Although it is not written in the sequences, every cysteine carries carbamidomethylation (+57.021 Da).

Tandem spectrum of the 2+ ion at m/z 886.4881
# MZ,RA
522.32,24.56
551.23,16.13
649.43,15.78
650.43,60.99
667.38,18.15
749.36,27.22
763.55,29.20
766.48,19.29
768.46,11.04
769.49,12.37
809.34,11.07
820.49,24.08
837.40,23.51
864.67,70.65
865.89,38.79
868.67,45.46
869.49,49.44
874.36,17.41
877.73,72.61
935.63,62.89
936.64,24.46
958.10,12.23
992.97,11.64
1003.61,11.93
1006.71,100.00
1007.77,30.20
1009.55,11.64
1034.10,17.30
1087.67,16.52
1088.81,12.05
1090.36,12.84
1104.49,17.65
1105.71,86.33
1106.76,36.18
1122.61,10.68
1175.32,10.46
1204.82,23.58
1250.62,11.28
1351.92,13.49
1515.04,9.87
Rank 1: QEYFVVAATLQDIIR[Label:13C(6)]
Estimated probability: 0.99
Elemental formula: C75[13C]6H128N20O24 | Theoretical neutral mass: 1770.9612 Da | Mass error: +0.3 ppm | Matched intensity: 75% | Cleavages seen: 10 of 14 | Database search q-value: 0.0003 | Order not fixed by the main ion series: Q1-E2, D12-R15
Assigned peaks: 522.32 (y4) | 650.43 (y5) | 763.55 (y6) | 864.67 (y7) | 935.63 (y8) | 1006.71 (y9) | 1105.71 (y10) | 1204.82 (y11) | 1351.92 (y12) | 1515.04 (y13) | 667.38 (b5) | 766.48 (b6) | 837.40 (b7) | 1009.55 (b9) | 1122.61 (b10) | 1250.62 (b11) | 1087.67 (y10-H2O) | 551.23 (b4-NH3) | 649.43 (b5-H2O) | 749.36 (b6-NH3) | 820.49 (b7-NH3) | 877.73 (parent-H2O 2+) | 936.64 (y8 isotope) | 1007.77 (y9 isotope) | 1088.81 (y10-H2O isotope) | 1106.76 (y10 isotope)

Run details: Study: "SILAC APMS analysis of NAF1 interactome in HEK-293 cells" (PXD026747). Species of origin: Homo sapiens. Experimental condition: strain: Flp-In T-REx 293; material: cells; time: 3 h induction. Peptides were generated by digestion with trypsin. Recorded on LTQ Orbitrap Elite. Low-resolution MS/MS; allow 0.5 m/z on fragment masses.